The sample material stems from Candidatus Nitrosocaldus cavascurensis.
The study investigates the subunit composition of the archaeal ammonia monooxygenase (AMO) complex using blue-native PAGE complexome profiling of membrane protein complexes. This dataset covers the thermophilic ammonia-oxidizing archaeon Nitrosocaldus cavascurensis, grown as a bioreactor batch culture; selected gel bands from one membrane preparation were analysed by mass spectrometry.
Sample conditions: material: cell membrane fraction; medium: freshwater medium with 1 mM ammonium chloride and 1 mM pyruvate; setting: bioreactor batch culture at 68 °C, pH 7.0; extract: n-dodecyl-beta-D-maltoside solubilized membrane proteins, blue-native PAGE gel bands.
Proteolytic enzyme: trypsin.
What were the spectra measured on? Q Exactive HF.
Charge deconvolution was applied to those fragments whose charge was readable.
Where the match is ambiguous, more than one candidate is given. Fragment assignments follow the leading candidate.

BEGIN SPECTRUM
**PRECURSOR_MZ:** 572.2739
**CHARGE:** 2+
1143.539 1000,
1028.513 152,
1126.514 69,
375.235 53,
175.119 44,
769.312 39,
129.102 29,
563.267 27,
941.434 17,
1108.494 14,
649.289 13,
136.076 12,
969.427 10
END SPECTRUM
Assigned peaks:
imm Y	136.076
y_1	175.119
y_3	375.235
precursor-18^2	563.267
b_7	769.312
a_9	941.434
b_9	969.427
precursor	1143.539
Proposed peptides:
1) DAYKPGDSIR, carrying a sodium ion in place of a proton (+21.982 Da) at an undetermined site | possible, 40%
Precursor neutral mass: 1142.533 Da